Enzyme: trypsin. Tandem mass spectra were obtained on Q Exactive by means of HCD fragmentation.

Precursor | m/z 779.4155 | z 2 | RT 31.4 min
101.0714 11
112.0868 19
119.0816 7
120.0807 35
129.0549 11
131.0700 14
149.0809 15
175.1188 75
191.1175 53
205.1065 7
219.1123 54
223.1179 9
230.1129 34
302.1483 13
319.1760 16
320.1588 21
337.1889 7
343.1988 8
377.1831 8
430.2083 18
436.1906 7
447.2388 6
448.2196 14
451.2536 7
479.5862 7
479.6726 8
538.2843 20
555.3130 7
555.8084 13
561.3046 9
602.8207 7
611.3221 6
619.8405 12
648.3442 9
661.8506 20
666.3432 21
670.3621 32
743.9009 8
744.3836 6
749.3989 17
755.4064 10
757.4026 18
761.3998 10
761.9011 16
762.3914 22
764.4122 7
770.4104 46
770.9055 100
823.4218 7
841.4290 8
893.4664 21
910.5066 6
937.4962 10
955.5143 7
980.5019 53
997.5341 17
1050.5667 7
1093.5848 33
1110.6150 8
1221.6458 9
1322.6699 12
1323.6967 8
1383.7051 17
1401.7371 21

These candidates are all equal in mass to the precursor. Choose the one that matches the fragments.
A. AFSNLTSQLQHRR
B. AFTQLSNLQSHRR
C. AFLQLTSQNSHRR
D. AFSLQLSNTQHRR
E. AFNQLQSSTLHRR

B fits best. Matched b and y ions by option: 5 for A, 16 for B, 6 for C, 5 for D and 5 for E.

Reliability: very high
Peaks accounted for:
Q immonium: 101.0714
R-17 immonium: 112.0868
F immonium: 120.0807
y1: 175.1188
a2: 191.1175
b2: 219.1123
internal TQ: 230.1129
b3-18: 302.1483
b3: 320.1588
internal TQL: 343.1988
internal FTQ: 377.1831
b4-18: 430.2083
y7-17(2+): 447.2388
b4: 448.2196
y3-17: 451.2536
y4-17: 538.2843
y4: 555.3130
y9(2+): 555.8084
b5: 561.3046
y10-17(2+): 611.3221
y10(2+): 619.8405
b6: 648.3442
y11-17(2+): 661.8506
y5-17: 666.3432
y11(2+): 670.3621
y12(2+): 743.9009
b7: 762.3914
parent-18(2+): 770.4104
parent-17(2+): 770.9055
y7-17: 893.4664
y7: 910.5066
y8-17: 980.5019
y8: 997.5341
y9-17: 1093.5848
y9: 1110.6150
y10-17: 1221.6458
y11-17: 1322.6699
b12: 1383.7051